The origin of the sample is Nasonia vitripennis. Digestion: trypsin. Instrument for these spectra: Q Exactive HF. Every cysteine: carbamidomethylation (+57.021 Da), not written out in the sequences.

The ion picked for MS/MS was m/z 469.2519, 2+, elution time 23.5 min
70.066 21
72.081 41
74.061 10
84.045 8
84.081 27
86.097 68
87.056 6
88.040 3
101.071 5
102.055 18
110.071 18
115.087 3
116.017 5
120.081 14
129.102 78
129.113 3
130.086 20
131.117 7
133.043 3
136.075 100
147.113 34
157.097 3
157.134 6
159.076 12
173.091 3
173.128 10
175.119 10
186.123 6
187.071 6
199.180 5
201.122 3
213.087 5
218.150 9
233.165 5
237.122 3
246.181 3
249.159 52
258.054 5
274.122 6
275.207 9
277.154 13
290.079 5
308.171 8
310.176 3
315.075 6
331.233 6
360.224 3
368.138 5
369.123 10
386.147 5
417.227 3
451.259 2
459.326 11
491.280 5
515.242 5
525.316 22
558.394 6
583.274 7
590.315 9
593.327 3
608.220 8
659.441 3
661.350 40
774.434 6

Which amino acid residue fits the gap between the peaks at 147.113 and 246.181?
The residue mass of valine (V) is 99.068, which matches the gap of 99.068.

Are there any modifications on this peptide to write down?
No modifications to list.

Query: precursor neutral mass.
Taking the proton mass 1.00728 off the m/z and then multiplying by 2 gives 936.489 Da.

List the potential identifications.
{"YLATENVK": 0.99}

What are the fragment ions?
136.075 is imm(Y) | 129.102 is y1-H2O | 86.097 is imm(L/I) | 249.159 is a2 | 72.081 is imm(V) | 661.350 is y6 | 147.113 is y1 | 84.081 is imm(K-NH3) | 130.086 is y1-NH3 | 102.055 is imm(E) | 277.154 is b2 | 74.061 is imm(T) | 590.315 is y5 | 84.045 is imm(E-H2O) | 87.056 is imm(N) | 774.434 is y7 | 246.181 is y2 | 173.091 is int. AT | 360.224 is y3

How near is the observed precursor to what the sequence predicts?
The deviation from the calculated m/z of 469.2531 is -2.6 ppm.

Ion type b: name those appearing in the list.
b2.

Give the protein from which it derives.
Proteasome assembly chaperone 2 (100124090, A0A7M7IRJ0), residues 135 to 142.